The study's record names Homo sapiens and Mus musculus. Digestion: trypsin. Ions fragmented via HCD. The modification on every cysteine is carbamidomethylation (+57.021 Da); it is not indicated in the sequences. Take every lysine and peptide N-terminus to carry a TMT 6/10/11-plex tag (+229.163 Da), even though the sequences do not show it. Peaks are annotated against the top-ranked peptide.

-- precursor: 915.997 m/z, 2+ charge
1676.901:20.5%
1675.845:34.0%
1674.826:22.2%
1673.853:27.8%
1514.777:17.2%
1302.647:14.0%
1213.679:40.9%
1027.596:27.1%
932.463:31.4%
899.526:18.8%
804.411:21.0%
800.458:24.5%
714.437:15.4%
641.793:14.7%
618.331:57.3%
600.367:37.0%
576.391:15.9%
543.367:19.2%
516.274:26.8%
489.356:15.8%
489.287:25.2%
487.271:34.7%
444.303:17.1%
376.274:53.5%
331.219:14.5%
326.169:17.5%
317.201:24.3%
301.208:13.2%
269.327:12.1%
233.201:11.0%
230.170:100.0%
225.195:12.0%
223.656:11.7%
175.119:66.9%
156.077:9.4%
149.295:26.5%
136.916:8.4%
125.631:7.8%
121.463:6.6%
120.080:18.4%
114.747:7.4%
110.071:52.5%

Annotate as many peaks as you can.
230.170 tag ion
175.119 y1
618.331 b4
1213.679 y11
932.463 b6
1027.596 y10
489.287 b3
800.458 y8
317.201 b1
804.411 b5
899.526 y9
1514.777 y14
1302.647 b10

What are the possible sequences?
STAEWQVAEAAALVR 99%

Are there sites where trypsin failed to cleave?
No missed cleavages.

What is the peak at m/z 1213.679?
Peak at m/z 1213.679, assigned y11: the last 11 residues (WQVAEAAALVR), charge 1+.